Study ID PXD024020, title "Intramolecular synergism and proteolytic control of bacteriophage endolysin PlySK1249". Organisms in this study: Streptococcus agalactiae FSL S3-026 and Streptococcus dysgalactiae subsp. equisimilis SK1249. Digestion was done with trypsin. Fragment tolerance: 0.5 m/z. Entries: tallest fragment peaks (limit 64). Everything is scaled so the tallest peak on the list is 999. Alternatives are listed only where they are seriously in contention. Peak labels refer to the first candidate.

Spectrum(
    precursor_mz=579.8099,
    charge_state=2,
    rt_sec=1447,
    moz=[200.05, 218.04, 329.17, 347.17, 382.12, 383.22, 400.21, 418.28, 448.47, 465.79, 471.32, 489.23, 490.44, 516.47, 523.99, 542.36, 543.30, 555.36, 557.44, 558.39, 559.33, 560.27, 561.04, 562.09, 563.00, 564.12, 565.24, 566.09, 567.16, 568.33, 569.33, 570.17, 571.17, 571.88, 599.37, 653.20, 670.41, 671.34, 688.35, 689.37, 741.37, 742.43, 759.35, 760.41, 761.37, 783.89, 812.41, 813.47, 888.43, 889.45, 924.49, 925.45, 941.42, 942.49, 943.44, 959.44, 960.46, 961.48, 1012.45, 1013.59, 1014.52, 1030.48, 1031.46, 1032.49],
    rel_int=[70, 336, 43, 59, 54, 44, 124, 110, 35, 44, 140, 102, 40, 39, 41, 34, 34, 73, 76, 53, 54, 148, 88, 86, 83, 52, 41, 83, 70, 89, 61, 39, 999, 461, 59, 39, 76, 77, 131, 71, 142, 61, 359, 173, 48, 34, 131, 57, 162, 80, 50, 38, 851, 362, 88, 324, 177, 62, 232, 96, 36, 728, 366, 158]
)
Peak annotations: 218.04 -> y2 +AK, 347.17 -> y3 +E, 418.28 -> y4 +A, 489.23 -> y5 +A, 560.27 -> y6 +A, 688.35 -> y7 +Q, 759.35 -> y8 +A, 888.43 -> y9 +E, 959.44 -> y10 +A, 1030.48 -> y11 +A, 400.21 -> b4, 599.37 -> b6 +AQ, 741.37 -> b8 +AA, 812.41 -> b9 +A, 941.42 -> b10 +E, 1012.45 -> b11 +A, 329.17 -> y3-H2O, 542.36 -> y6-H2O, 671.34 -> y7-NH3, 382.12 -> b4-H2O, 653.20 -> b7-NH3, 924.49 -> b10-NH3, 571.17 -> precursor-H2O^2, 689.37 -> y7 isotope, 760.41 -> y8 isotope, 813.47 -> b9 isotope, 889.45 -> y9 isotope, 942.49 -> b10 isotope, 960.46 -> y10 isotope, 1013.59 -> b11 isotope, 1031.46 -> y11 isotope
Proposed peptide: KAAEAQAAAEAK
How sure: secure
Chemical formula: C48H83N15O18
Calculated mass: 1157.6041 Da
Matched intensity: 73%
Bond coverage: 11 of 11
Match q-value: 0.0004